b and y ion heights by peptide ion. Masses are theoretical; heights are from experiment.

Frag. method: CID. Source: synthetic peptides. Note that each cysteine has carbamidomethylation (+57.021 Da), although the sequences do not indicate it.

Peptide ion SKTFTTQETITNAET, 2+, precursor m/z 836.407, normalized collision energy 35
249.108 2 y2
317.182 2 b3
320.145 2 y3
434.188 5 y4
462.227 2 b8^2
464.250 9 b4
535.236 21 y5
565.298 9 b5
569.293 2 b10^2
648.320 11 y6
666.346 7 b6
676.838 7 b12^2
712.357 28 b13^2
749.368 18 y7
776.878 100 b14^2
794.404 18 b7
878.410 9 y8
923.447 15 b8
1006.469 8 y9
1024.495 17 b9
1107.516 10 y10
1137.579 74 b10
1208.564 10 y11
1238.626 24 b11
1352.669 17 b12
1355.633 2 y12
1423.706 20 b13
1456.680 5 y13

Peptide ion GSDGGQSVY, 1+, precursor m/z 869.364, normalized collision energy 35
260.088 1 b3
317.109 1 b4
368.182 2 y3
374.131 2 b5
496.240 3 y4
502.189 12 b6
553.262 6 y5
589.221 19 b7
610.283 3 y6
688.290 100 b8
725.310 5 y7

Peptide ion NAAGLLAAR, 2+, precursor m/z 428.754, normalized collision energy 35
175.119 8 y1
186.087 50 b2
246.156 16 y2
257.124 35 b3
272.184 16 y5^2
314.146 21 b4
317.193 36 y3
336.214 2 y7^2
371.732 5 y8^2
540.314 18 b6
543.361 17 y5
600.383 100 y6
611.351 6 b7
671.420 97 y7
682.388 2 b8
742.457 1 y8

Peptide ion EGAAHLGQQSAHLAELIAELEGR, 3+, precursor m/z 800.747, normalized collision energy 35
232.140 4 y2
258.108 1 b3
290.148 1 b6^2
302.158 2 y5^2
329.146 4 b4
361.183 12 y3
382.688 1 b8^2
466.204 9 b5
474.267 32 y4
490.233 2 b10^2
515.282 4 y9^2
579.289 24 b6
594.281 38 b12^2
603.310 46 y5
607.343 3 y11^2
636.310 6 b7
650.823 34 b13^2
674.347 96 y6
675.872 31 y12^2
686.342 56 b14^2
711.391 20 y13^2
750.863 97 b15^2
754.907 13 y14^2
764.369 25 b8
787.431 87 y7
807.405 30 b16^2
818.936 4 y15^2
863.947 59 b17^2
882.966 9 y16^2
892.427 6 b9
899.466 50 b18^2
900.515 53 y8
911.476 100 y17^2
963.987 21 b19^2
979.459 9 b10
1020.529 22 b20^2
1029.557 47 y9
1036.548 32 y19^2
1050.496 21 b11
1085.050 39 b21^2
1100.595 73 y10
1107.585 6 y21^2
1113.561 10 b22^2
1187.555 3 b12
1213.679 27 y11
1300.639 1 b13
1350.738 5 y12
1371.676 1 b14
1421.775 1 y13
1508.807 2 y14
1613.803 1 b16
1764.924 1 y16

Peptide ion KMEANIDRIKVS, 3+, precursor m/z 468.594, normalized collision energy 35
167.110 4 y3^2
195.096 1 b3^2
205.118 7 y2
260.143 2 b2
287.636 1 b5^2
301.703 14 y5^2
333.213 3 y3
344.178 1 b6^2
359.216 1 y6^2
389.185 2 b3
401.692 1 b7^2
415.758 3 y7^2
446.297 3 y4
460.222 2 b4
472.780 1 y8^2
479.742 2 b8^2
508.298 17 y9^2
536.284 16 b9^2
572.820 64 y10^2
574.265 4 b5
600.332 29 b10^2
602.398 4 y5
638.340 100 y11^2
649.866 28 b11^2
687.349 1 b6
717.425 6 y6
802.376 4 b7
830.509 3 y7
944.552 3 y8
958.477 1 b8
1015.589 2 y9
1071.562 4 b9
1144.632 1 y10
1199.656 1 b10

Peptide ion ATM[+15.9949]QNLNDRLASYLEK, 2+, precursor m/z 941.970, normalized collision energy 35
276.155 7 y2
320.127 3 b3
389.239 23 y3
448.186 4 b4
490.282 4 y8^2
552.303 26 y4
562.229 5 b5
587.288 4 b10^2
622.806 6 b11^2
639.335 49 y5
666.322 9 b12^2
675.313 7 b6
710.372 21 y6
718.381 14 y12^2
747.854 11 b13^2
782.410 12 y13^2
789.356 9 b7
804.396 18 b14^2
823.456 19 y7
855.928 37 y14^2
868.917 21 b15^2
904.383 38 b8
906.451 43 y15^2
979.557 100 y8
1060.484 10 b9
1094.584 23 y9
1173.568 19 b10
1208.627 27 y10
1244.605 52 b11
1321.711 13 y11
1331.637 18 b12
1435.754 10 y12
1494.701 25 b13
1563.812 3 y13
1607.785 31 b14
1710.848 6 y14
1736.827 17 b15

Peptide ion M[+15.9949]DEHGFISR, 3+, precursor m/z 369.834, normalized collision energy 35
131.579 1 y2^2
175.119 7 y1
188.121 16 y3^2
261.655 8 y4^2
262.151 100 y2
263.070 20 b2
265.089 12 b4^2
290.166 9 y5^2
293.600 7 b5^2
358.696 35 y6^2
375.235 58 y3
392.112 6 b3
423.217 40 y7^2
423.676 24 b7^2
467.192 1 b8^2
480.730 63 y8^2
522.303 10 y4
529.171 6 b4
579.325 18 y5
586.193 2 b5
716.384 3 y6
733.261 2 b6